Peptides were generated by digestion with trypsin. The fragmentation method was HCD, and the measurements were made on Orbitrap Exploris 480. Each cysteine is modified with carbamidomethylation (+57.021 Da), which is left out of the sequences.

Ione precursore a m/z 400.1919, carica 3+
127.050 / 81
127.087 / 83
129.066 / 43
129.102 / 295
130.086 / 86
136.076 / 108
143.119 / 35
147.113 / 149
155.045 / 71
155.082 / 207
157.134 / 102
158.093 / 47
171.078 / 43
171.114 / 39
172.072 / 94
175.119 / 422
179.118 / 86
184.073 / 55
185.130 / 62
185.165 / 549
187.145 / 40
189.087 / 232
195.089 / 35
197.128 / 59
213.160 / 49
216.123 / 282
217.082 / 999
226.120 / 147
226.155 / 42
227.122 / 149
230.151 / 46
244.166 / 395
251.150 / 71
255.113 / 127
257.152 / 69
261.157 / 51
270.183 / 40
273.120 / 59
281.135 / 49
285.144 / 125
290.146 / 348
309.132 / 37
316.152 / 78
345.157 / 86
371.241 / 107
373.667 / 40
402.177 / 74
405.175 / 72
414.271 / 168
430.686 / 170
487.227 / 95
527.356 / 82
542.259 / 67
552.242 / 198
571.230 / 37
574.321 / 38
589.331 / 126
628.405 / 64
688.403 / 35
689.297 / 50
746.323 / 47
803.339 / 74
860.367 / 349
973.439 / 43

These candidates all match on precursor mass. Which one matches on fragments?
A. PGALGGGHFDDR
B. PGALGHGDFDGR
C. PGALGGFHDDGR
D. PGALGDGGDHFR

Best fit: A

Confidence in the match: firm, 99%
Interpreted peaks: 127.087 a2; 155.082 b2; 158.093 y1-NH3; 172.072 int. GGG; 175.119 y1; 226.120 b3; 273.120 y2-NH3; 290.146 y2; 309.132 int. GGGH; 345.157 y5^2; 373.667 y6^2; 402.177 y7^2; 405.175 y3; 430.686 y8^2; 487.227 y9^2; 542.259 y11-H2O^2; 552.242 y4; 689.297 y5; 746.323 y6; 803.339 y7; 860.367 y8; 973.439 y9